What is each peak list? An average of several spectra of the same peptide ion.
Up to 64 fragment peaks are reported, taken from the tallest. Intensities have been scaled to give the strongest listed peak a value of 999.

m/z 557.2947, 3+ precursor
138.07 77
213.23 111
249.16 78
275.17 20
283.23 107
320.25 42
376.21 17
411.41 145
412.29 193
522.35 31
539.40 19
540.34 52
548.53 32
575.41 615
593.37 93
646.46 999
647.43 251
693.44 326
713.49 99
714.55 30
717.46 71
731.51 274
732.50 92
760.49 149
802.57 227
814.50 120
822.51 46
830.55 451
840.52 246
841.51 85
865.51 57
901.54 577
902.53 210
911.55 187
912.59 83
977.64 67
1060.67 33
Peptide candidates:
1. FRVGDAIAFTYQPGK (0.90)
Theoretical neutral mass: 1668.8624 Da | Intensity explained: 69% | Bond coverage: 5 of 14
Fragment annotation: 646.46: b6; 575.41: b5; 830.55: b8; 693.44: y6; 731.51: a7; 647.43: b6+i; 840.52: y7; 802.57: a8; 412.29: y4-17 or y7-17^2; 911.55: y8; 411.41: y4-18; 283.23: y3-18; 841.51: y7+i; 912.59: y8+i; 977.64: b9; 822.51: y7-18; 1060.67: b10-18; 548.53: y10^2

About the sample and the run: Organism of origin: Zea mays. Frag. method: HCD. Fragment m/z values are accurate only to about 0.5.